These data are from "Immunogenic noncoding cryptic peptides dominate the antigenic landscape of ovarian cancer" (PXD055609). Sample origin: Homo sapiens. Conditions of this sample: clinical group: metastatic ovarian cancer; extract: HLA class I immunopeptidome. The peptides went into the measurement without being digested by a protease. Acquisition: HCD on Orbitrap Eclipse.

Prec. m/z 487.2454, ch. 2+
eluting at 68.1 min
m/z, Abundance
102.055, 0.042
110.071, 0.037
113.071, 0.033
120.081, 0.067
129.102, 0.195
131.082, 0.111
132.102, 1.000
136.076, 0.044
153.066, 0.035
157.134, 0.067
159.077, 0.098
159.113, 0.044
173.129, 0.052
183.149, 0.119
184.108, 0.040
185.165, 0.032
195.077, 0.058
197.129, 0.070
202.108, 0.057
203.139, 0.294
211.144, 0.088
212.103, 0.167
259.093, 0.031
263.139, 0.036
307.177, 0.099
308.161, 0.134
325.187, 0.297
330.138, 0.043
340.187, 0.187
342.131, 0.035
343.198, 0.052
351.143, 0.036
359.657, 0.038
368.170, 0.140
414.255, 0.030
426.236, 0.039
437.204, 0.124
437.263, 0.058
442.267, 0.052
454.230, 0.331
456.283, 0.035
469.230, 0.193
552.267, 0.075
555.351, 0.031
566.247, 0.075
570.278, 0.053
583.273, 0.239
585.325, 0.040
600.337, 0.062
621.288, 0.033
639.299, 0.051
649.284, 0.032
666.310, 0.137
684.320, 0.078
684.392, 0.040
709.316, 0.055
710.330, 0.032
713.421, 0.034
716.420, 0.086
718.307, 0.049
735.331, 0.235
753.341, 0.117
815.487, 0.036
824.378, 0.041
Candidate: NPLEETSAL - near certain
Modified residues: none | Molecular formula: C41H68N10O17 | Precursor error: -0.1 ppm | Share of listed intensity explained: 63% | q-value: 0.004 | Organism: Homo sapiens | Precursor neutral mass: 972.476 Da | Stretches of unproven order: N1-P2
Peak assignments: E immonium at 102.06; y1 at 132.10; int(PL-CO) at 183.15; a2 at 184.11; b2-NH3 at 195.08; y2 at 203.14; int(PL) at 211.14; b2 at 212.10; int(EE) at 259.09; b3-H2O at 307.18; b3-NH3 at 308.16; b3 at 325.19; int(PLE) at 340.19; a4 at 426.24; b4-NH3 at 437.20; b4 at 454.23; int(PLEE) at 469.23; b5-NH3 at 566.25; int(PLEET) at 570.28; b5 at 583.27; b6-H2O at 666.31; b6 at 684.32; b7-H2O at 753.34; b8-H2O at 824.38
Probably mixed in: ASVDKVLEL (2+), giving b2 at 159.08; b6 at 600.34; b7 at 713.42; y6 at 716.42; y7 at 815.49